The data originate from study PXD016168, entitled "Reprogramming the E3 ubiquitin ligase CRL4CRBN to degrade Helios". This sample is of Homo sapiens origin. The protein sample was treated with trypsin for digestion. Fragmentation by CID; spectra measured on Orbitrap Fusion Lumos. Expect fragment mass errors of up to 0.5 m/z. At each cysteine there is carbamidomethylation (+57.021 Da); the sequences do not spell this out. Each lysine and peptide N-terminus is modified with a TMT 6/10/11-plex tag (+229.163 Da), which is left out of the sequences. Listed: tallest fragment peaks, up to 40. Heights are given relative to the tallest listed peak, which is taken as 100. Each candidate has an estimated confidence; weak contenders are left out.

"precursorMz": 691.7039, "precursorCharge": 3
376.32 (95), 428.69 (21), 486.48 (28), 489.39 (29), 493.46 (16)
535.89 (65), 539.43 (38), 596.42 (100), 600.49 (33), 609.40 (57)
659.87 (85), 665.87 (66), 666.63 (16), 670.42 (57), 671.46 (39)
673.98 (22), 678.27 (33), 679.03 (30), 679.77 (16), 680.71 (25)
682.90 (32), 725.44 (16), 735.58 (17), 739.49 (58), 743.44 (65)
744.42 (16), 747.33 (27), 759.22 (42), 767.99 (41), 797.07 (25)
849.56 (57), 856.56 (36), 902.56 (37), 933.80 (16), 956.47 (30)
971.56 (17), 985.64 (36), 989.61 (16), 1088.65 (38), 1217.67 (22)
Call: SLSQEGASVEIM(+15.99)GYK, probability 0.99
Modifications: oxidation on M12; Explained intensity: 65%; Cleavages seen: 8 of 14; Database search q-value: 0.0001; Protein: DNA dC->dU-editing enzyme APOBEC-3F (APOBEC3F, Q8IUX4); Location: 320-334; Organism: Homo sapiens
Fragment assignments: y1 (376.32), b8-H2O^2+ (486.48), a3 (489.39), y6^2+ (493.46), b9-H2O^2+ (535.89), y2 (539.43), y3 (596.42), b10-H2O^2+ (600.49), b10^2+ (609.40), b11^2+ (665.87), y4-H2O (725.44), b12^2+ (739.49), y4 (743.44), y4 iso1 (744.42), b13^2+ (767.99), b14^2+ (849.56), y5 (856.56), b7 (902.56), b8-H2O (971.56), y6 (985.64), b8 (989.61), b9 (1088.65), b10 (1217.67)